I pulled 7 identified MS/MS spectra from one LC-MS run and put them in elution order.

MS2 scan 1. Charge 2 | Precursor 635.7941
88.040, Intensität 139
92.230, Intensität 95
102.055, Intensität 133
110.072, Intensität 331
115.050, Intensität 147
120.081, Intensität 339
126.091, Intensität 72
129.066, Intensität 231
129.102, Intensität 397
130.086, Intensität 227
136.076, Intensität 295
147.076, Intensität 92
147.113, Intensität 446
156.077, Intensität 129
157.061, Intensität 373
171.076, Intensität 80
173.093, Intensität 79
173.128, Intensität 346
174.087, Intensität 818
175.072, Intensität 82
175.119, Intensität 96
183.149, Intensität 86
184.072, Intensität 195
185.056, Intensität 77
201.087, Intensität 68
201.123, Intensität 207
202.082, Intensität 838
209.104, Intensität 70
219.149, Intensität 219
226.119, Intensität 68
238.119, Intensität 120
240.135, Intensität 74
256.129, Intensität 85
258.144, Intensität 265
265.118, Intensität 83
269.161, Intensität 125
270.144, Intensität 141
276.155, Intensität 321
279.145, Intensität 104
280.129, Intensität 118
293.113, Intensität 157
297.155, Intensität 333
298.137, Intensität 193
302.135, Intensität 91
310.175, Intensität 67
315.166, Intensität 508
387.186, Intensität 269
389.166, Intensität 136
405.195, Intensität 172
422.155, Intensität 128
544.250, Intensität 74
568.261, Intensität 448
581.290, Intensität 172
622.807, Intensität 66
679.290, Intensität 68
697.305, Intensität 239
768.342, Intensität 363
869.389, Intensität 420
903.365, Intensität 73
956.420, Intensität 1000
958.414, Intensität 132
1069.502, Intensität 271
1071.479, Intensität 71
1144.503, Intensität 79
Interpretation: NSLSTAEYEEK
Match probability: 99%
Precursor mass error: +0.9 ppm; Share of listed intensity explained: 70%; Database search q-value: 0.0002; Species: Drosophila melanogaster; Precursor neutral mass: 1269.574 Da; Order not shown by the fragments: N1-S2
Fragment assignments: 147.113: y1 | 276.155: y2 | 405.195: y3 | 568.261: y4 | 697.305: y5 | 768.342: y6 | 869.389: y7 | 956.420: y8 | 1069.502: y9 | 202.082: b2 | 315.166: b3 | 129.102: y1-H2O | 130.086: y1-NH3 | 258.144: y2-H2O | 387.186: y3-H2O | 679.290: y5-H2O | 184.072: b2-H2O | 185.056: b2-NH3 | 297.155: b3-H2O | 298.137: b3-NH3 | 174.087: a2 | 173.093: int TA | 173.128: int SL-CO | 201.087: int AE | 201.123: int SL | 265.118: int EY-CO | 293.113: int EY | 302.135: int TAE | 389.166: int STAE | 422.155: int EYE | 102.055: immonium E | 136.076: immonium Y

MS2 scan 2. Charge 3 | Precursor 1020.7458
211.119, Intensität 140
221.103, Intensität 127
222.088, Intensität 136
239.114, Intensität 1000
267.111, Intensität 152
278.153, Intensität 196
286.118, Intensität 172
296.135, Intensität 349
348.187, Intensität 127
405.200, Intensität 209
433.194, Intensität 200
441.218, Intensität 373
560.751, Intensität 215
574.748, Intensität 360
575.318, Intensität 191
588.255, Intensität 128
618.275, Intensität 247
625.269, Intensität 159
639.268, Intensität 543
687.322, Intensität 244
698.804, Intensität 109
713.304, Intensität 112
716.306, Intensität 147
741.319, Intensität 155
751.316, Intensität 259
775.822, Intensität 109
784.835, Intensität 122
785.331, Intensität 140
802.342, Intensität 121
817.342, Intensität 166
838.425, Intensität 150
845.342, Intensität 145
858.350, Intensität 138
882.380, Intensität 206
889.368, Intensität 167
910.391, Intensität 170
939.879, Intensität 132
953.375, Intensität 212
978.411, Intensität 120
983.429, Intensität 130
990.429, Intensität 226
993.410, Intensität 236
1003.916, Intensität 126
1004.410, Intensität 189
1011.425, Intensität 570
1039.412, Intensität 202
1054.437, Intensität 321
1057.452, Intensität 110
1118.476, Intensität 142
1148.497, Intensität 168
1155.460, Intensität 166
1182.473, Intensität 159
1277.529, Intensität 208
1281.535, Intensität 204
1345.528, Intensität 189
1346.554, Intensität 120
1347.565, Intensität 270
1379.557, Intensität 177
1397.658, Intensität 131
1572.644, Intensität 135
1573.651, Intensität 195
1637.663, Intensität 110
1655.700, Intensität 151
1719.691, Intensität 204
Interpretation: THGHGQTYEHEFGSM(+15.99)YQTSDYM(+15.99)YMK
Match probability: 98%
Precursor mass error: -0.2 ppm; Share of listed intensity explained: 71%; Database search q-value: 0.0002; Species: Drosophila melanogaster; Precursor neutral mass: 3059.216 Da; Order not shown by the fragments: T1-H2, G5-Q6, T7-Y8, F12-G13, S19-D20, M24-K25
Fragment assignments: 278.153: y2 | 441.218: y3 | 588.255: y4 | 751.316: y5 | 953.375: y7 | 1054.437: y8 | 1182.473: y9 | 1345.528: y10 | 239.114: b2 | 296.135: b3 | 433.194: b4 | 618.275: b6 | 882.380: b8 | 1011.425: b9 | 1148.497: b10 | 574.748: b10^2+ | 1277.529: b11 | 639.268: b11^2+ | 741.319: b13^2+ | 784.835: b14^2+ | 858.350: b15^2+ | 939.879: b16^2+ | 1003.916: b17^2+ | 1155.460: b20^2+ | 286.118: y4-NH3^2+ | 687.322: y5-CH4SO | 802.342: y6-CH4SO | 990.429: y8-CH4SO | 1118.476: y9-CH4SO | 1572.644: y13-CH4SO | 221.103: b2-H2O | 993.410: b9-H2O | 775.822: b14-H2O^2+ | 211.119: a2 | 405.200: a4 | 983.429: a9 | 267.111: int EH | 785.331: b14^2+ iso1 | 1004.410: b17^2+ iso1 | 1573.651: y13-CH4SO iso1

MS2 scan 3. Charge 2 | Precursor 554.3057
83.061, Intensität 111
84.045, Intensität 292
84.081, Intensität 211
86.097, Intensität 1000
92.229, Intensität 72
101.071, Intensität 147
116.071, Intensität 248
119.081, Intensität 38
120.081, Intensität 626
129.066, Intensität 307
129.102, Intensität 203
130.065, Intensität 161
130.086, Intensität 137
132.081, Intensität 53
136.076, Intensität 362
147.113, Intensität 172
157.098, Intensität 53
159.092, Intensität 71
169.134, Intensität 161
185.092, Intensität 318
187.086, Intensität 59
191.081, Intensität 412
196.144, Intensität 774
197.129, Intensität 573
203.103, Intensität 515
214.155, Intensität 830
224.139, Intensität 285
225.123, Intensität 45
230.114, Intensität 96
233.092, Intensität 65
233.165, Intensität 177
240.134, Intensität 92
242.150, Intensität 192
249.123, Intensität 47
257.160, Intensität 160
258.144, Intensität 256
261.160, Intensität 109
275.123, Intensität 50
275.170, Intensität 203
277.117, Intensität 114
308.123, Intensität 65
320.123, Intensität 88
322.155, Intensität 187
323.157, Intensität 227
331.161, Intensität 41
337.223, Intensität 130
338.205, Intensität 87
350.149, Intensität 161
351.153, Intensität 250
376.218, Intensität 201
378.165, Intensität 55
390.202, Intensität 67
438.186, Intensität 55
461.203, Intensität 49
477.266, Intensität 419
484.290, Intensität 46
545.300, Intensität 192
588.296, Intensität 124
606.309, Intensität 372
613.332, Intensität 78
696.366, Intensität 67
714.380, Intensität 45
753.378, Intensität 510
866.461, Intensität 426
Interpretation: QILFETTQK
Match probability: 99%
Precursor mass error: -0.3 ppm; Share of listed intensity explained: 65%; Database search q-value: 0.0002; Species: Drosophila melanogaster; Precursor neutral mass: 1106.597 Da; Order not shown by the fragments: Q1-I2
Fragment assignments: 147.113: y1 | 275.170: y2 | 376.218: y3 | 477.266: y4 | 606.309: y5 | 753.378: y6 | 866.461: y7 | 242.150: b2 | 129.102: y1-H2O | 130.086: y1-NH3 | 257.160: y2-H2O | 258.144: y2-NH3 | 588.296: y5-H2O | 224.139: b2-H2O | 225.123: b2-NH3 | 337.223: b3-H2O | 338.205: b3-NH3 | 484.290: b4-H2O | 613.332: b5-H2O | 714.380: b6-H2O | 101.071: a1 | 214.155: a2 | 545.300: prec-H2O^2+ | 185.092: int TT-H2O | 203.103: int TT | 230.114: int TQ | 233.165: int LF-CO | 249.123: int FE-CO | 261.160: int LF | 277.117: int FE | 331.161: int TTQ | 378.165: int FET | 390.202: int LFE | 84.045: immonium E-H2O | 84.081: immonium K-NH3 | 86.097: immonium L/I | 120.081: immonium F

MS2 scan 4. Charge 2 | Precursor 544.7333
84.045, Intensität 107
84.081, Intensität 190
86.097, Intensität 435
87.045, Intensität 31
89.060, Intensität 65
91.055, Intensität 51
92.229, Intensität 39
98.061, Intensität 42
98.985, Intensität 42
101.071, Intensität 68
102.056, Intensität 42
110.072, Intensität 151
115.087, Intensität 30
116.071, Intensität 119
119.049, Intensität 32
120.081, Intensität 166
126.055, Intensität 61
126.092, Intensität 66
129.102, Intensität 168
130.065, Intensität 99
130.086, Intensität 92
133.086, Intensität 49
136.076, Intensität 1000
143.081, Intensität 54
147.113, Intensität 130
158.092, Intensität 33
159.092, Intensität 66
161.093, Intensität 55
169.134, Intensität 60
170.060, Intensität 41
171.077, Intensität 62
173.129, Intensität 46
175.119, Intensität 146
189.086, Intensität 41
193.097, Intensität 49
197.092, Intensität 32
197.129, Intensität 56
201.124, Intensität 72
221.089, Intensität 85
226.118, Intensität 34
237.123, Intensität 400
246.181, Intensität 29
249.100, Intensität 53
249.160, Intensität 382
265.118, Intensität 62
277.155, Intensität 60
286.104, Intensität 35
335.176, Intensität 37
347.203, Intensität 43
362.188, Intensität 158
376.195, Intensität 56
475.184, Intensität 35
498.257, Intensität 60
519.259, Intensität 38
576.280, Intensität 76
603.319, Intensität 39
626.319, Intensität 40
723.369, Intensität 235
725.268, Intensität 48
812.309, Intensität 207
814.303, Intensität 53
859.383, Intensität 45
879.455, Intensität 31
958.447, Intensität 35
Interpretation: YLSC[+45.9877]GPSGMK
Match probability: 90%
Species: Drosophila melanogaster; Precursor neutral mass: 1087.452 Da
Fragment assignments: 147.113: y1 | 335.176: y3 | 519.259: y5 | 576.280: y6 | 812.309: y8 | 277.155: b2 | 129.102: y1-H2O | 130.086: y1-NH3 | 249.160: a2 | 84.081: immonium K-NH3 | 86.097: immonium L/I | 136.076: immonium Y

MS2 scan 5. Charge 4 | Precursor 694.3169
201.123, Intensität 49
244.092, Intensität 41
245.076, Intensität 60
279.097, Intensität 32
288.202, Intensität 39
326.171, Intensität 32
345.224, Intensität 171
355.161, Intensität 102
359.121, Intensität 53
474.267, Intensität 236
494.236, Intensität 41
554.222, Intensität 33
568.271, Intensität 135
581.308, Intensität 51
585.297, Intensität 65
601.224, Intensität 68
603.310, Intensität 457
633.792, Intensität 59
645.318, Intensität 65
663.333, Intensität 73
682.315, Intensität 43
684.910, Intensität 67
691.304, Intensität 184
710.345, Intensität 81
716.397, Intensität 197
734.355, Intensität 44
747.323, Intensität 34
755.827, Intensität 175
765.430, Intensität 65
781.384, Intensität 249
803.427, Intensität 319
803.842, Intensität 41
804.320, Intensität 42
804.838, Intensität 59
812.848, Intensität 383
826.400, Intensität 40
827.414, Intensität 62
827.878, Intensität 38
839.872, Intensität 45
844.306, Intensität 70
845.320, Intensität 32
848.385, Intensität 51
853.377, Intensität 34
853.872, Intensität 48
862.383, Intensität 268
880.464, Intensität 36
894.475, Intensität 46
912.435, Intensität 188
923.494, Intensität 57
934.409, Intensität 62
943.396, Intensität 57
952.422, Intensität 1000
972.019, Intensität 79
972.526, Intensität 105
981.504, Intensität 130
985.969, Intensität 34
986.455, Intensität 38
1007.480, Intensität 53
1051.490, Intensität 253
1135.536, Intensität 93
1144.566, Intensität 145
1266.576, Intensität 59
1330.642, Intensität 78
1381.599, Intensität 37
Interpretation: VKDTHEAPEQMDENVVC[+45.9877]SLEEGLR
Match probability: 90%
Species: Drosophila melanogaster; Precursor neutral mass: 2773.238 Da
Fragment assignments: 288.202: y2 | 345.224: y3 | 474.267: y4 | 603.310: y5 | 716.397: y6 | 803.427: y7 | 952.422: y8 | 1051.490: y9 | 581.308: b5 | 710.345: b6 | 781.384: b7 | 1007.480: b9 | 1135.536: b10 | 568.271: b10^2+ | 1266.576: b11 | 633.792: b11^2+ | 1381.599: b12 | 691.304: b12^2+ | 755.827: b13^2+ | 812.848: b14^2+ | 862.383: b15^2+ | 585.297: y5-H2O | 934.409: y8-H2O | 326.171: b3-NH3 | 803.842: b14-H2O^2+ | 853.377: b15-H2O^2+ | 853.872: b15-NH3^2+ | 201.123: int SL | 244.092: int EN | 245.076: int DE | 355.161: int PEQ | 359.121: int DEN | 601.224: int PEQMD

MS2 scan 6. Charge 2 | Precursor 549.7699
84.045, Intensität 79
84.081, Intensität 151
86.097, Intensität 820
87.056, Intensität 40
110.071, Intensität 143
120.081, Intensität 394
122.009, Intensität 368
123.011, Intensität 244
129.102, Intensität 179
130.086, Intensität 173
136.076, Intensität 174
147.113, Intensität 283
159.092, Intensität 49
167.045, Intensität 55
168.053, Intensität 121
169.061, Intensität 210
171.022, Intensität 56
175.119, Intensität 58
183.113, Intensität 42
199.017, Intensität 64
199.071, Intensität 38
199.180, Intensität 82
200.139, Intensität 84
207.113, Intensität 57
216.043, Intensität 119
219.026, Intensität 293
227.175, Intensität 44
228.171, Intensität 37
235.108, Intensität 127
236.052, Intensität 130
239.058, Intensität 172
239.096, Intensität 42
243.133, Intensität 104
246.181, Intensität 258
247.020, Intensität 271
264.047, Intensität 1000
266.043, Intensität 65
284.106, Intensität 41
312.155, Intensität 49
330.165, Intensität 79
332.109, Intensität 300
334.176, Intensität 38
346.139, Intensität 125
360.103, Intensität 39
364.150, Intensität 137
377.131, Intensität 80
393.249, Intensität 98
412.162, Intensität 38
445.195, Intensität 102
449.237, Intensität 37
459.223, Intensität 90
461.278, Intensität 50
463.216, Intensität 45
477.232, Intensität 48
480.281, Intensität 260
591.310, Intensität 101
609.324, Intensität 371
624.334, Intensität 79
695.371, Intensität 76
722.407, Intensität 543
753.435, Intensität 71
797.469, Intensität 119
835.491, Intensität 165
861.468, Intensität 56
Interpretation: C[+45.9877]NILESFVK
Match probability: 90%
Species: Drosophila melanogaster; Precursor neutral mass: 1097.525 Da
Fragment assignments: 147.113: y1 | 246.181: y2 | 393.249: y3 | 480.281: y4 | 609.324: y5 | 722.407: y6 | 835.491: y7 | 264.047: b2 | 377.131: b3 | 129.102: y1-H2O | 130.086: y1-NH3 | 228.171: y2-H2O | 591.310: y5-H2O | 247.020: b2-NH3 | 360.103: b3-NH3 | 122.009: a1 | 236.052: a2 | 199.180: int IL-CO | 207.113: int SF-CO | 227.175: int IL | 235.108: int SF | 243.133: int LE | 312.155: int LES-H2O | 330.165: int LES | 334.176: int SFV | 346.139: int ESF-H2O | 364.150: int ESF | 463.216: int ESFV | 477.232: int LESF | 84.045: immonium E-H2O | 84.081: immonium K-NH3 | 86.097: immonium L/I | 87.056: immonium N | 120.081: immonium F

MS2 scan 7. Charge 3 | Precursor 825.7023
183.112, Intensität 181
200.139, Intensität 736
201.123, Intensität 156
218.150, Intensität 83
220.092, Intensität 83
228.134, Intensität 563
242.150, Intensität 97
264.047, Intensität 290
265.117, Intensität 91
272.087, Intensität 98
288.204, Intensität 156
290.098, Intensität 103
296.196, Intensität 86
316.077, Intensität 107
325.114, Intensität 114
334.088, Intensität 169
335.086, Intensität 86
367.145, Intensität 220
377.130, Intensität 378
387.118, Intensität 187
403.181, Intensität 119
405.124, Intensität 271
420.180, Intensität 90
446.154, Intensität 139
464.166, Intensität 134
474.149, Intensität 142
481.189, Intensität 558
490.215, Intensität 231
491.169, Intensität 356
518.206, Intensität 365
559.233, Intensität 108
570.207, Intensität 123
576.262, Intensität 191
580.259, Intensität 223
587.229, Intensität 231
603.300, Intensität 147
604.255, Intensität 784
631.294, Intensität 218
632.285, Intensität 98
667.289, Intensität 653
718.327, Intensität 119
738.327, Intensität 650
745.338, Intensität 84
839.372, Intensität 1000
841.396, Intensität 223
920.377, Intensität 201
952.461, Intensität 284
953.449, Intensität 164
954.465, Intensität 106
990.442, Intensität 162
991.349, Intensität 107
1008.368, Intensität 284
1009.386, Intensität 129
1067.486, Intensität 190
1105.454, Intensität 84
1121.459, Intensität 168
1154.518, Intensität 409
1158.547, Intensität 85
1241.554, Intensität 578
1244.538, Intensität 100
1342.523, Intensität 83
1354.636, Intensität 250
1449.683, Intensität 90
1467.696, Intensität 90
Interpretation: NLC[+45.9877]NIPC[+45.9877]SALLSSDITASVNC[+45.9877]AK
Match probability: 90%
Species: Gallus gallus; Precursor neutral mass: 2474.085 Da
Fragment assignments: 218.150: y2 | 367.145: y3 | 481.189: y4 | 580.259: y5 | 667.289: y6 | 738.327: y7 | 839.372: y8 | 952.461: y9 | 1067.486: y10 | 1154.518: y11 | 1241.554: y12 | 1354.636: y13 | 1467.696: y14 | 228.134: b2 | 377.130: b3 | 491.169: b4 | 604.255: b5 | 1008.368: b9 | 1121.459: b10 | 201.123: y2-NH3 | 464.166: y4-NH3 | 474.149: b4-NH3 | 587.229: b5-NH3 | 991.349: b9-NH3 | 200.139: a2 | 576.262: a5 | 264.047: int C[+45.9877]N | 272.087: int SSD-H2O | 290.098: int SSD | 316.077: int PC[+45.9877]S-H2O | 334.088: int PC[+45.9877]S | 335.086: int NC[+45.9877]A | 403.181: int LSSD | 405.124: int PC[+45.9877]SA | 490.215: int LC[+45.9877]NI | 518.206: int PC[+45.9877]SAL | 631.294: int PC[+45.9877]SALL

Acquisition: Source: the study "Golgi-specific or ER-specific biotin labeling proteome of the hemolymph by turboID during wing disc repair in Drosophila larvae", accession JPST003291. Source species: Drosophila melanogaster. The study asks which fat body-derived humoral proteins, secreted through the Golgi, support wing imaginal disc repair in Drosophila larvae. Golgi-targeted (Mgat2-V5-TurboID), ER-targeted (BirA*G3-ER) or cytosolic (V5-TurboID) biotin ligases were expressed in the fat body. Biotinylated hemolymph proteins were profiled at 0 h and 6 h after genetic wing disc ablation, or without ablation, in three biological replicates. The sample: material: larval hemolymph; genotype: fat body Mgat2-V5-TurboID (Golgi-targeted); treatment: wing disc ablation. The peptides come from proteins digested with trypsin. Note that the data were acquired on Q Exactive with HCD fragmentation.